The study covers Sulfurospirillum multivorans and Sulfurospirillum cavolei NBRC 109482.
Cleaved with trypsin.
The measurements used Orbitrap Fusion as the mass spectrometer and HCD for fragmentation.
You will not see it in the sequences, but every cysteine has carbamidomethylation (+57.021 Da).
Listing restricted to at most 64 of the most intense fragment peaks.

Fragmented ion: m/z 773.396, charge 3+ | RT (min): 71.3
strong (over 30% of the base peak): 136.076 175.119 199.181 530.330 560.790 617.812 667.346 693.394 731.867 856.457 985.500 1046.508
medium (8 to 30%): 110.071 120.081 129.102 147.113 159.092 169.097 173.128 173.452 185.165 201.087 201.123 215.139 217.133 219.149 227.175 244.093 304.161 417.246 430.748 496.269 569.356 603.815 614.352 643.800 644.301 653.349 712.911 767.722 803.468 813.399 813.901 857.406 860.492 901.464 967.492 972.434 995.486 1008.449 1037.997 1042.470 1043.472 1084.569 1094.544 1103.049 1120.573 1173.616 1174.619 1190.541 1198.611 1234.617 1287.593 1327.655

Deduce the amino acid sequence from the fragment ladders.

The 3+ precursor at m/z 773.396 corresponds to a neutral mass of 2317.166 Da.

From the C-terminus, the y series, with water plus one proton (19.018) as its origin:
y1 175.119: +156.101 = R
y2 304.161: +129.042 = E
y3 417.246: +113.085 = L/I
y4 530.330: +113.084 = L/I
y5 693.394: +163.064 = Y
y6 856.457: +163.063 = Y
y7 985.500: +129.043 = E
y8 1084.569: +99.069 = V
y9 1198.611: +114.042 = N
y10 1327.655: +129.044 = E
From the last y ion up to MH+: 990.52 = an unassigned stretch

Start at 1.007 (a proton) and follow the b series from the N-terminus:
b2 227.175: +226.168 = a gap consistent with L/I + L/I
b4 569.356: +342.181 = tentatively R + W, order unknown
b6 803.468: +234.112 = tentatively A + Y, or F + S, or H + P, order unknown
b7 860.492: +57.024 = G
b9 1120.573: +260.081 = tentatively E + M, order unknown
b10 1234.617: +114.044 = N

The complement of y 1327.655 lies 131.03 from b 860.492: M

From these steps alone: [226.168][342.181][234.112]GMENVEYYLLER. I and L are not distinguished.

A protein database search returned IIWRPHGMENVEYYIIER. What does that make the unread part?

The gap of 226.168 is II, calculated 226.168.
The gap of 342.181 is WR, calculated 342.180.
The gap of 234.112 is PH, calculated 234.112.
Its calculated mass is 2317.168 Da, and the precursor gives 2317.166.

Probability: 99%
Identified fragments: 110.07 = imm. H, 136.08 = imm. Y, 159.09 = imm. W, 175.12 = y1, 199.18 = a2, 227.18 = b2, 244.09 = internal EN, 304.16 = y2, 417.25 = y3, 430.75 = b7^2, 496.27 = b8^2, 530.33 = y4, 560.79 = b9^2, 569.36 = b4, 617.81 = b10^2, 667.35 = b11^2, 693.39 = y5, 731.87 = b12^2, 767.72 = precursor-NH3^3, 803.47 = b6, 813.40 = b13^2, 813.90 = b13^2 M+1, 856.46 = y6, 860.49 = b7, 967.49 = y7-H2O, 985.50 = y7, 1038.00 = y16-NH3^2, 1046.51 = y16^2, 1084.57 = y8, 1094.54 = y17-NH3^2, 1103.05 = y17^2, 1120.57 = b9, 1198.61 = y9, 1234.62 = b10, 1327.66 = y10